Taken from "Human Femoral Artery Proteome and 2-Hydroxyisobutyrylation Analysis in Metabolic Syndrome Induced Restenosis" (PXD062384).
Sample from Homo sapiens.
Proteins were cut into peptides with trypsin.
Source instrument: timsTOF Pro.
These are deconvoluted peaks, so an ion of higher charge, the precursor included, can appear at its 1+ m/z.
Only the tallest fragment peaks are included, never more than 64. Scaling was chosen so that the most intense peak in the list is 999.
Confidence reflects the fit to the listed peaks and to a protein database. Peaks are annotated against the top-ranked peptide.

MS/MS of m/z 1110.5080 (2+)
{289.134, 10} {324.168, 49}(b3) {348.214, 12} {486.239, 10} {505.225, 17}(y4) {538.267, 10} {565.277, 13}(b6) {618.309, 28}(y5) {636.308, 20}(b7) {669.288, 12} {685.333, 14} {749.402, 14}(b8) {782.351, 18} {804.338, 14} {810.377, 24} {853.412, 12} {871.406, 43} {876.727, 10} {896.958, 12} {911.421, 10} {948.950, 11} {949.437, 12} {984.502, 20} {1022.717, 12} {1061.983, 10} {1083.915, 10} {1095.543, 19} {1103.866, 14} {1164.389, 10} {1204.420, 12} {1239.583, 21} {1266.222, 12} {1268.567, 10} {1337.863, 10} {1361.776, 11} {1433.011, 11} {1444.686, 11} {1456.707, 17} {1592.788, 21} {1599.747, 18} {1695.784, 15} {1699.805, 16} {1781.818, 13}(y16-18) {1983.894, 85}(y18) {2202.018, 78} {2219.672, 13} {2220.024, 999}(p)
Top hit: VHSPSGALEECYVTEIDQDK
Confidence: 0.90
Calculated mass: 2219.0052 Da; Intensity explained: 67%; Cleavages seen: 7 of 19; From protein: Filamin-A (FLNA, P21333)